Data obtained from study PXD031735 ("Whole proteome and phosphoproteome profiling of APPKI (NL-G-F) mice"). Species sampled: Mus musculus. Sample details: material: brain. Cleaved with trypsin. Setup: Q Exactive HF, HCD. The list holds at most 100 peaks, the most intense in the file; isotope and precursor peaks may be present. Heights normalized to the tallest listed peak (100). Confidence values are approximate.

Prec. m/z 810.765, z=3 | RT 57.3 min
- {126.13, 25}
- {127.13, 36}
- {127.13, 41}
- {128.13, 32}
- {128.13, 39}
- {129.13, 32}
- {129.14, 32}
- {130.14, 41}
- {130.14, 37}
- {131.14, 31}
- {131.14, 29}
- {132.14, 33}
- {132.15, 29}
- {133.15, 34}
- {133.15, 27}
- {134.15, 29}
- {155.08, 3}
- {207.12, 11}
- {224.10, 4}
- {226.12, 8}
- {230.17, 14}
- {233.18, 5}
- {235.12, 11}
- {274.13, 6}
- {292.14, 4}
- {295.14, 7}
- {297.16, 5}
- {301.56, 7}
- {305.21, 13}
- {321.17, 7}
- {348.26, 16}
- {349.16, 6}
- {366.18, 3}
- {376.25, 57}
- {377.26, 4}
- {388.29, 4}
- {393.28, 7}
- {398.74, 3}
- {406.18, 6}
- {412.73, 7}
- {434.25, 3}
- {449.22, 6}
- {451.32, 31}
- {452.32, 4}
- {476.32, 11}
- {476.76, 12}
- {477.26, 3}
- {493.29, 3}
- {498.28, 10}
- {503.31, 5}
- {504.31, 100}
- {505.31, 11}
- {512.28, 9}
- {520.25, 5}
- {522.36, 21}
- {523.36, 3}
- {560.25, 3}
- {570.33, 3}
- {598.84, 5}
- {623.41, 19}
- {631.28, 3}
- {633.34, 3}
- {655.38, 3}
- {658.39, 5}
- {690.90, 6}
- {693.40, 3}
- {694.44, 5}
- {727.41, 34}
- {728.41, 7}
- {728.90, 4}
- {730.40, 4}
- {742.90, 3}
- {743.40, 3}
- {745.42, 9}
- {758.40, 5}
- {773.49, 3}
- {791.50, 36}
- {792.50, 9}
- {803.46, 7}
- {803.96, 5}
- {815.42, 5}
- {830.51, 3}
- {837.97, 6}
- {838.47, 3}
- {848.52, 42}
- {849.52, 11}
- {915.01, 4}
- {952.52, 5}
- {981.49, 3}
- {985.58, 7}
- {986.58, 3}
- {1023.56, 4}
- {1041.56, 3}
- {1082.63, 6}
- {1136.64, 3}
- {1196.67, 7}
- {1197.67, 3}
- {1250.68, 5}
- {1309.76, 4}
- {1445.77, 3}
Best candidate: [TMTpro]-AQPGS[Phospho]PQALGGPHGPATAK[TMTpro] (prob. 0.99)
Formula: C91[13C]14H171N26[15N]4O33P | Monoisotopic mass: 2429.2714 Da | Intensity explained: 86% | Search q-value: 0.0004 | Protein: Caskin-1 (Caskin1, Q6P9K8) | Taxon: Mus musculus | Measured neutral mass: 2429.273 Da | Order not fixed by the main ion series: P3-G4, P6-Q7
Assignments: 451.32 y1 +K[TMTpro], 522.36 y2 +A, 623.41 y3 +T, 694.44 y4 +A, 791.50 y5 +P, 848.52 y6 +G, 985.58 y7 +H, 493.29 y7^2, 1082.63 y8 +P, 570.33 y9^2 +G, 1196.67 y10 +G, 598.84 y10^2, 1309.76 y11 +L, 655.38 y11^2, 690.90 y12^2 +A, 803.46 y14^2 +PQ, 376.25 b1 +[TMTpro]-A, 504.31 b2 +Q, 658.39 b4 +PG, 773.49 y5-H2O, 830.51 y6-H2O, 837.97 y15-H3PO4^2, 915.01 y17-H3PO4^2, 727.41 b5-H3PO4, 952.52 b7-H3PO4, 1023.56 b8-H3PO4, 1136.64 b9-H3PO4, 1250.68 b11-H3PO4, 742.90 b13-H3PO4^2, 981.49 b18-H2O^2, 348.26 a1, 476.32 a2, 155.08 internal PG, 207.12 internal PH-CO, 226.12 internal QP, 235.12 internal PH, 292.14 internal GPH, 297.16 internal PQA, 349.16 internal GGPH, 305.21 intact tag, 126.13 reporter, 127.13 reporter, 127.13 reporter, 128.13 reporter, 128.13 reporter, 129.13 reporter, 129.14 reporter, 130.14 reporter, 130.14 reporter, 131.14 reporter, 131.14 reporter, 132.14 reporter, 132.15 reporter, 133.15 reporter, 133.15 reporter, 134.15 reporter, 377.26 b1 13C, 452.32 y1 13C, 505.31 b2 13C, 523.36 y2 13C, 728.41 b5-H3PO4 13C, 743.40 b13-H3PO4^2 13C, 792.50 y5 13C, 803.96 y14^2 13C, 838.47 y15-H3PO4^2 13C, 849.52 y6 13C, 986.58 y7 13C, 1197.67 y10 13C